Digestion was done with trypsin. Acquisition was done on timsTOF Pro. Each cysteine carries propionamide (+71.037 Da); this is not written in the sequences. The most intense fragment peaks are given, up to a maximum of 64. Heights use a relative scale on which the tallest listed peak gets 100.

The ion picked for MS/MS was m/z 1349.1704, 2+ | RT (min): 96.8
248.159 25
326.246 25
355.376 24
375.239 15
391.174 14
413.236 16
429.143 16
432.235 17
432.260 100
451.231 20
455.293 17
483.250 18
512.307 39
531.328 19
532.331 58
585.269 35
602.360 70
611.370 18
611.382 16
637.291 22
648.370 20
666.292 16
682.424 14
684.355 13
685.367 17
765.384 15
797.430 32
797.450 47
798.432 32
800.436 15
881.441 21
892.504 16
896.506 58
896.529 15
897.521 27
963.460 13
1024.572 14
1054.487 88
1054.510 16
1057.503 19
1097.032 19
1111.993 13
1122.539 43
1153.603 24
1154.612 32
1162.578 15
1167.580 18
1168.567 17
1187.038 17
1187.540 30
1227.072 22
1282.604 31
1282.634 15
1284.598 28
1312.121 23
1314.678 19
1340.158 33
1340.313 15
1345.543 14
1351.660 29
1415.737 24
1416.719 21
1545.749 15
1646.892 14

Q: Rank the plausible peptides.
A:
1. ILVEGVGEVQEYVDICDYAVGLSR (99%)

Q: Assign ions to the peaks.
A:
326.246 b3
375.239 y3
432.260 y4
455.293 b4
512.307 b5
531.328 y5
602.360 y6
611.382 b6
797.450 b8
896.506 b9
1024.572 b10
1054.510 y9
1153.603 b11
1154.612 b11 M+1
1167.580 y10
1227.072 y22-H2O++
1282.604 y11
1340.158 parent-H2O++
1415.737 b13